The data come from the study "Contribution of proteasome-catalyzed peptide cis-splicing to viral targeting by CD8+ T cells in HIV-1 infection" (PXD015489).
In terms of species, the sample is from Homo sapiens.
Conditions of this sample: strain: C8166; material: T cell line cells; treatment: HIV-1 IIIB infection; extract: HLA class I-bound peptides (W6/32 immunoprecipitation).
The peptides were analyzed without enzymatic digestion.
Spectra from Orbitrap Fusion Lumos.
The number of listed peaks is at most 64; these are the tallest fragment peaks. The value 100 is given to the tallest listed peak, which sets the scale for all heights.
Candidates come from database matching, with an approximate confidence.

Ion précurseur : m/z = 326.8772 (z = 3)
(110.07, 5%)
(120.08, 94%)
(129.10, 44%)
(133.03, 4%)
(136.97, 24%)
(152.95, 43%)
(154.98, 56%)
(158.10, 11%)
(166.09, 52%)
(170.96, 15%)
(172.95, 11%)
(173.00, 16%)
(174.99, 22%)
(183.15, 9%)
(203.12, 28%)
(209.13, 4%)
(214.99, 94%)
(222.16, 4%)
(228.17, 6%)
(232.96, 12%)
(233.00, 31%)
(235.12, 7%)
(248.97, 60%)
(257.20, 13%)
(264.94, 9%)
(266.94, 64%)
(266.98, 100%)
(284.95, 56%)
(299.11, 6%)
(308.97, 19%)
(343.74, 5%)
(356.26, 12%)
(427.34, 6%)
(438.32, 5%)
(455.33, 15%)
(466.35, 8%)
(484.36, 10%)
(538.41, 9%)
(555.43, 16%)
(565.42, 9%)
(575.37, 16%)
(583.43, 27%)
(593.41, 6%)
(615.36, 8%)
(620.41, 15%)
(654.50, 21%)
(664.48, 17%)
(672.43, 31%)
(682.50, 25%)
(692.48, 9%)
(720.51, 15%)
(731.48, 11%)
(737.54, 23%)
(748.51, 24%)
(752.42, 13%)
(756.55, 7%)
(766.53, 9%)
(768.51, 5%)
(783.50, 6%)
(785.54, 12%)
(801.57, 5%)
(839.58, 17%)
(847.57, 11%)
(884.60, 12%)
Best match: MVKKKVVF 98%
PTMs: none; Chemical formula: C47H83N11O9S; Calculated monoisotopic mass: 977.6096 Da; Precursor error: +0.2 ppm; Matched intensity: 17%; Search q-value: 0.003; Taxon: Homo sapiens; Neutral mass: 977.610 Da; Residues whose order the peaks leave open: K4-V7
Interpreted peaks:
y1: 166.09
y5: 620.41
y6: 748.51
y7: 847.57
y6-NH3: 731.48
a2: 203.12
imm. F: 120.08